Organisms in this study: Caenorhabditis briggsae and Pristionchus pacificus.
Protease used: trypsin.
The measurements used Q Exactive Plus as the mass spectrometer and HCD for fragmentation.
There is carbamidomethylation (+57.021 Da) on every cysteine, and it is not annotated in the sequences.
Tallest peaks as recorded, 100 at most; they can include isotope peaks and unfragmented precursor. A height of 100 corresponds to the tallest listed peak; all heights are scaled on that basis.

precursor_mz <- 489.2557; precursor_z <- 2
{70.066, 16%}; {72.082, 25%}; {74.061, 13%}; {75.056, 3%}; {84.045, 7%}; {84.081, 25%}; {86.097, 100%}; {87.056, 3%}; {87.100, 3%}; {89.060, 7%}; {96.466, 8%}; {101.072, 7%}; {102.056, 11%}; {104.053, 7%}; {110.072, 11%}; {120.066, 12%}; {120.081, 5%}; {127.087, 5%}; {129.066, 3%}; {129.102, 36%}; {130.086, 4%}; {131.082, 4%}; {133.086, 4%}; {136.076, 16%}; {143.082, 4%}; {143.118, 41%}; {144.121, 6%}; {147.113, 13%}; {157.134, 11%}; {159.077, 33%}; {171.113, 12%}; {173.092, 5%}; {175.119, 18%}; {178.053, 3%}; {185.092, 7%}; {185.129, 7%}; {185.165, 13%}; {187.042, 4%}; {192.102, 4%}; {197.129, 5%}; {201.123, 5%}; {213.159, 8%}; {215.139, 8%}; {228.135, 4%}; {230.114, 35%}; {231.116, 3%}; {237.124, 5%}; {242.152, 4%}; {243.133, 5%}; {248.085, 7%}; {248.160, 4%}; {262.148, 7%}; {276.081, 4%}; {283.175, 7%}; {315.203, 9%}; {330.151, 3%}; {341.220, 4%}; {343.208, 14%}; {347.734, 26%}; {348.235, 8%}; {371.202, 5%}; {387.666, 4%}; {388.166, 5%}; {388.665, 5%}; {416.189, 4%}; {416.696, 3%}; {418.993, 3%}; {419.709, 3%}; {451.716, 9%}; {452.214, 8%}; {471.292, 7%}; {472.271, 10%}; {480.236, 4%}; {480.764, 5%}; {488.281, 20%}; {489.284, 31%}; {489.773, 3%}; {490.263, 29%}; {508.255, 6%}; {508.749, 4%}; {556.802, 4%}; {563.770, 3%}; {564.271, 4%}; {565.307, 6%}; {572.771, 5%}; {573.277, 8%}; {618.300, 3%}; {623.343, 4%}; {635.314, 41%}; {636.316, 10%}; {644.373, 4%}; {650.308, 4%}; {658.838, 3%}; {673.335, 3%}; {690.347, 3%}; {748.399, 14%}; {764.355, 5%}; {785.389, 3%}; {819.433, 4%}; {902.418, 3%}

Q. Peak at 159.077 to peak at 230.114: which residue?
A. That is a gap of 71.037, so it matches alanine (A) (residue mass 71.037).

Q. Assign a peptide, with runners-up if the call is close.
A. TGAIYEPAR (0.90)

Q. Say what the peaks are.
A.
175.119,y1
343.208,y3
748.399,y6
819.433,y7
159.077,b2
230.114,b3
785.389,b8-H2O
74.061,a1
131.082,a2
242.152,internal GAI
70.066,imm. P
84.045,imm. E-H2O
86.097,imm. L/I
102.056,imm. E
136.076,imm. Y
87.100,imm. L/I isotope
231.116,b3 isotope

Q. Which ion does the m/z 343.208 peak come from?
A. At m/z 343.208 the ion is y3, which denotes the last 3 residues (PAR), charge 1+.

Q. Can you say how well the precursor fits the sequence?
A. Theoretical m/z 489.2562; mass error -1.0 ppm.